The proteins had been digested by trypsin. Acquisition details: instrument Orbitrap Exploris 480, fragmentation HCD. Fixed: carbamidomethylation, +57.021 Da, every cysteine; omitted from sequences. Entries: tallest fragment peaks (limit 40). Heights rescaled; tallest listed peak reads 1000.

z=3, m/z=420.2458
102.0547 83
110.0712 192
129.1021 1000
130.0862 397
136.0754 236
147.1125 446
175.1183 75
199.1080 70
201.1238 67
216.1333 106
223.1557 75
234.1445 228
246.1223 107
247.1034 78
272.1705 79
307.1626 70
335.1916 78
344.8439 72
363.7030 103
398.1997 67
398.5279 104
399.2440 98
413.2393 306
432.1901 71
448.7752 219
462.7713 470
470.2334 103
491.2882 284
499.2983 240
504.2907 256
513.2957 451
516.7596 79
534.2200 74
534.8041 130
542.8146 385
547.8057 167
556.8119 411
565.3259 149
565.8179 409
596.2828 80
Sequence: RGNREIVVTSK
Match confidence: 99%
Modifications: none
Calculated mass: 1257.7153 Da
Mass error: +0.2 ppm
Explained intensity: 57%
Backbone bonds with an ion: 6 of 10
From protein: DNA-directed RNA polymerase subunit beta' (rpoC, A0A139L2T7)
Residues: 1163-1173
Species: Bacteroides intestinalis
Precursor neutral mass: 1257.716 Da
Fragment matches: 147.11 -> y1, 234.14 -> y2, 335.19 -> y3, 307.16 -> b5++, 363.70 -> b6++, 413.24 -> b7++, 462.77 -> b8++, 513.30 -> b9++, 556.81 -> b10++, 129.10 -> y1-H2O, 130.09 -> y1-NH3, 216.13 -> y2-H2O, 504.29 -> b9-H2O++, 547.81 -> b10-H2O++, 201.12 -> int VT, 102.05 -> immonium E